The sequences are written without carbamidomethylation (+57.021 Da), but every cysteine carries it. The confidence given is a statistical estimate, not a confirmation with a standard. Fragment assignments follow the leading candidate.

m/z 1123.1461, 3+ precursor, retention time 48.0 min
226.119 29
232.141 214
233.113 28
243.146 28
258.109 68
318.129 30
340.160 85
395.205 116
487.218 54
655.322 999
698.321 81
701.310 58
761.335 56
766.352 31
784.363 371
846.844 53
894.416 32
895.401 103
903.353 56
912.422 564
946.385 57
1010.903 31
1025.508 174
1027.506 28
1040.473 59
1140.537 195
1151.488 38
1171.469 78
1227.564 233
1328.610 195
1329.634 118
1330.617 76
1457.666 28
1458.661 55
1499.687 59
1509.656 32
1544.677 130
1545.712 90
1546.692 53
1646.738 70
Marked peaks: 232.14 = y2 +GR, 395.21 = y3 +Y, 655.32 = y5 +PY, 784.36 = y6 +E, 912.42 = y7 +Q, 1025.51 = y8 +I, 1140.54 = y9 +D, 1227.56 = y10 +S, 1328.61 = y11 +T, 1457.67 = y12 +E, 1544.68 = y13 +S, 766.35 = y6-H2O, 894.42 = y7-H2O, 895.40 = y7-NH3, 258.11 = int(QE), 318.13 = int(TSE)
Likeliest peptide: KEDCWGTQELSCDLTSETSDIQEPYYGR
Certainty: 90%
Not ruled out: none found
Formula: C141H211N37O55S2
Explained intensity: 72%
Precursor neutral mass: 3366.416 Da
Residues whose order the peaks leave open: K1-T15, P24-Y25, G27-R28

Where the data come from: This sample is of Homo sapiens origin. MS/MS fragmentation: HCD.